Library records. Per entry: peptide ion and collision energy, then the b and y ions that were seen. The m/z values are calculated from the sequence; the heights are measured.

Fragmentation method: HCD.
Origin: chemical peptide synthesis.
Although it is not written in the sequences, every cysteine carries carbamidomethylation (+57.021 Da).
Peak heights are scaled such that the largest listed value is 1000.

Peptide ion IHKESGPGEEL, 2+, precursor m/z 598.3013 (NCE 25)
132.1019 / 30 [y1+]
251.1503 / 430 [b2+]
261.1445 / 70 [y2+]
379.2452 / 40 [b3+]
468.2327 / 210 [b9++]
508.2878 / 60 [b4+]
532.7540 / 1000 [b10++]
541.7593 / 880 [y10++]
544.2613 / 90 [y5+]
595.3198 / 50 [b5+]
601.2828 / 90 [y6+]
652.3413 / 80 [b6+]
688.3148 / 50 [y7+]
806.4155 / 40 [b8+]
817.3574 / 50 [y8+]
935.4581 / 220 [b9+]
945.4524 / 690 [y9+]
1064.5007 / 60 [b10+]
1082.5112 / 50 [y10+]

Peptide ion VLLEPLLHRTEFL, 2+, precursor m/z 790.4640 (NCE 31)
213.1598 / 570 [b2+]
279.1703 / 40 [y2+]
326.2438 / 290 [b3+]
455.2864 / 120 [b4+]
458.2560 / 30 [y7++]
514.7980 / 20 [y8++]
552.3392 / 20 [b5+]
563.3244 / 640 [y9++]
627.8457 / 100 [y10++]
651.3824 / 130 [b11++]
665.3617 / 100 [y5+]
684.3877 / 180 [y11++]
724.9166 / 80 [b12++]
740.9297 / 90 [y12++]
778.5073 / 20 [b7+]
802.4206 / 290 [y6+]
915.5047 / 140 [y7+]
1028.5887 / 60 [y8+]
1125.6415 / 1000 [y9+]
1254.6841 / 190 [y10+]
1367.7682 / 140 [y11+]

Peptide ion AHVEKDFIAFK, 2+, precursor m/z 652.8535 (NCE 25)
147.1128 / 200 [y1+]
209.1033 / 1000 [b2+]
294.1812 / 200 [y2+]
308.1717 / 400 [b3+]
365.2183 / 200 [y3+]
437.2143 / 200 [b4+]
579.8007 / 200 [b10++]
617.3350 / 400 [y10++]
625.3708 / 100 [y5+]
680.3362 / 100 [b6+]
740.3978 / 200 [y6+]
868.4927 / 200 [y7+]
940.4887 / 100 [b8+]
997.5353 / 500 [y8+]
1011.5258 / 200 [b9+]
1096.6038 / 800 [y9+]
1158.5942 / 100 [b10+]

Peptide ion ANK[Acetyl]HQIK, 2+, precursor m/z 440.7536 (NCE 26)
147.1128 / 740 [y1+]
186.0873 / 150 [b2+]
260.1969 / 270 [y2+]
348.2136 / 300 [y5++]
356.1928 / 280 [b3+]
388.2554 / 250 [y3+]
405.2350 / 1000 [y6++]
493.2518 / 110 [b4+]
525.3143 / 680 [y4+]
621.3104 / 310 [b5+]
695.4199 / 650 [y5+]
734.3944 / 280 [b6+]

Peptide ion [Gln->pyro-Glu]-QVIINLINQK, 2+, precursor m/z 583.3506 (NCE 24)
147.1128 / 60 [y1+]
275.1714 / 60 [y2+]
324.1918 / 280 [b3+]
389.2143 / 480 [y3+]
421.7584 / 280 [y7++]
437.2758 / 250 [b4+]
478.3004 / 180 [y8++]
502.2984 / 430 [y4+]
551.3188 / 170 [b5+]
615.3824 / 350 [y5+]
664.4028 / 410 [b6+]
729.4254 / 1000 [y6+]
777.4869 / 70 [b7+]
842.5094 / 320 [y7+]

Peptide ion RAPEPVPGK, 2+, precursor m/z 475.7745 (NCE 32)
147.1128 / 190 [y1+]
204.1343 / 200 [y2+]
228.1455 / 20 [b2+]
276.1505 / 40 [b5++]
301.1870 / 1000 [y3+]
454.2408 / 270 [b4+]
497.3082 / 30 [y5+]
551.2936 / 50 [b5+]
650.3621 / 830 [b6+]
804.4363 / 60 [b8+]